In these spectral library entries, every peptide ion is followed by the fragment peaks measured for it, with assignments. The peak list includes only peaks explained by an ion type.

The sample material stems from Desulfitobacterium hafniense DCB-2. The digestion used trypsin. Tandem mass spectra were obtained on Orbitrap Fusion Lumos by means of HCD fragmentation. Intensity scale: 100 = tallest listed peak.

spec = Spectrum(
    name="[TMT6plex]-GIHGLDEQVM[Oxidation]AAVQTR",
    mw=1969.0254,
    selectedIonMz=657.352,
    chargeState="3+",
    mz=[411.739, 728.408, 297.683, 269.172, 400.278, 645.371, 827.477, 476.261, 594.359, 537.338, 540.291, 574.333, 822.471, 110.072, 372.283, 951.514, 503.296, 792.406, 175.120, 707.444, 287.193, 955.536, 509.343, 354.225, 404.227, 1079.574, 245.078, 259.141, 1199.606, 679.449, 230.171, 891.475, 276.168, 1084.579],
    intensity=[100, 86, 71, 64, 63, 55, 47, 37, 36, 34, 32, 32, 31, 28, 28, 21, 21, 20, 16, 16, 15, 14, 14, 13, 13, 11, 10, 10, 9, 9, 9, 9, 9, 8],
    label=["b6(2+)", "y7-CH4SO", "b4(2+)", "b3(2+)", "b2", "y6", "y8-CH4SO", "b7(2+)", "b4", "b3", "b8(2+)", "y5", "b6", "imm(H)", "a2", "b7", "y4", "y7", "y1", "b5", "b1", "y9-CH4SO", "a3", "b5(2+)", "y3", "b8", "int(DE)", "y2-NH3", "y11-CH4SO", "a5", "intact tag", "y8", "y2", "y10-CH4SO"]
)
Probability: 0.99

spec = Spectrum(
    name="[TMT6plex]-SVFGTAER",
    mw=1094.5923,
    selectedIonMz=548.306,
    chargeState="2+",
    mz=[175.120, 721.414, 230.172, 620.365, 416.274, 317.205, 792.451, 563.344, 680.341, 703.403, 693.419, 779.410, 158.094, 388.279, 921.493, 533.272, 539.303, 289.210, 287.137, 358.175, 120.082, 201.088, 764.456, 535.349, 774.441, 173.093, 663.315, 893.501, 516.245],
    intensity=[100, 55, 48, 45, 44, 40, 33, 31, 29, 23, 22, 21, 21, 20, 17, 16, 15, 15, 14, 12, 11, 10, 10, 8, 8, 8, 7, 7, 7],
    label=["y1", "b5", "intact tag", "b4", "b2", "b1", "b6", "b3", "y6", "b5-H2O", "a5", "y7", "y1-NH3", "a2", "b7", "y5", "precursor-H2O(2+)", "a1", "y2-NH3", "y3-NH3", "imm(F)", "int(AE)", "a6", "a3", "b6-H2O", "int(TA)", "y6-NH3", "a7", "y5-NH3"]
)
Probability: 0.99

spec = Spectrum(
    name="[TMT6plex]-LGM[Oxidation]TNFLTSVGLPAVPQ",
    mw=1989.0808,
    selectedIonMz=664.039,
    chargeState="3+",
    mz=[244.130, 909.475, 762.406, 147.077, 169.098, 120.081, 268.167, 1022.560, 845.477, 227.104, 698.407, 141.103, 547.314, 958.561, 1192.630, 881.480, 400.278, 339.204, 1302.732, 1123.605, 230.171, 1059.610, 648.362, 325.189],
    intensity=[100, 29, 29, 28, 25, 18, 11, 10, 9, 9, 9, 9, 8, 8, 6, 5, 5, 4, 4, 4, 4, 3, 3, 3],
    label=["y2", "b6", "b5", "y1", "int(PA)", "imm(F)", "int(GLP)", "b7", "b6-CH4SO", "y2-NH3", "b5-CH4SO", "int(PA-CO)", "b3", "b7-CH4SO", "b9-H2O", "a6", "b2", "int(GLPA)", "b11-CH4SO", "b8", "intact tag", "b8-CH4SO", "b4", "y3-H2O"]
)
Probability: 0.99

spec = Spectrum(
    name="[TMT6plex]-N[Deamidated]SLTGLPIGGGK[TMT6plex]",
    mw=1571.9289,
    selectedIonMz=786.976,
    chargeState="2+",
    mz=[757.480, 345.199, 230.171, 547.343, 816.470, 703.385, 1228.750, 927.586, 432.231, 490.320, 376.278, 646.365, 1028.632, 660.427, 545.315, 433.299, 1026.607, 870.561, 685.375, 998.611, 628.352, 517.321, 913.522, 1141.716],
    intensity=[100, 99, 49, 33, 33, 32, 30, 17, 14, 11, 9, 9, 9, 8, 8, 7, 7, 6, 6, 5, 5, 5, 5, 5],
    label=["y6", "b1", "intact tag", "y4", "b6", "b5", "y11", "y8", "b2", "y3", "y1", "b4", "y9", "y5", "b3", "y2", "b8", "y7", "b5-H2O", "a8", "b4-H2O", "a3", "b7", "y10"]
)
Probability: 0.99

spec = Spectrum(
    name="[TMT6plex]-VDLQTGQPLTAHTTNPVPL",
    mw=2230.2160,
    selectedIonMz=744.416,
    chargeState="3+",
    mz=[229.155, 971.539, 685.411, 444.268, 110.072, 557.352, 903.984, 1353.760, 943.544, 843.480, 1181.675, 894.979, 786.459, 1282.724, 294.182, 796.438, 230.171, 454.206, 329.240, 1335.749, 312.193, 310.152, 657.416, 239.115, 1264.713, 209.104, 787.434, 520.290, 301.245],
    intensity=[100, 66, 30, 26, 17, 16, 14, 14, 14, 13, 11, 10, 10, 9, 9, 7, 6, 6, 6, 5, 5, 5, 5, 5, 4, 4, 4, 4, 4],
    label=["y2", "b7", "b4", "b2", "imm(H)", "b3", "b15(2+)", "b11", "a7", "b6", "b9", "b15-H2O(2+)", "b5", "b10", "int(PVP)", "b13(2+)", "intact tag", "int(HTTN)", "b1", "b11-H2O", "int(PLT)", "int(TAH)", "a4", "int(HT)", "b10-H2O", "int(AH)", "b13-H2O(2+)", "int(PLTAH)", "a1"]
)
Probability: 0.99

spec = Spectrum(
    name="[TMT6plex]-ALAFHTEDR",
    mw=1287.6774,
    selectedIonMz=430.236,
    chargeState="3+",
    mz=[110.072, 485.333, 414.295, 520.239, 120.081, 175.120, 290.147, 301.209, 632.402, 230.171, 657.298, 604.406, 457.338, 273.121, 320.147, 419.190, 386.300, 158.093, 639.287, 273.214, 329.153, 239.115, 285.136, 203.104, 231.099, 804.366, 502.228, 257.141, 875.403, 401.180],
    intensity=[100, 91, 67, 49, 47, 43, 26, 25, 24, 16, 15, 15, 13, 13, 12, 12, 12, 9, 9, 7, 7, 6, 6, 5, 5, 4, 4, 3, 3, 3],
    label=["imm(H)", "b3", "b2", "y4", "imm(F)", "y1", "y2", "b1", "b4", "intact tag", "y5", "a4", "a3", "y2-NH3", "y5-H2O(2+)", "y3", "a2", "y1-NH3", "y5-H2O", "a1", "y5(2+)", "int(HT)", "int(FH)", "int(TE-CO)", "int(TE)", "y6", "y4-H2O", "int(FH-CO)", "y7", "y3-H2O"]
)
Probability: 0.99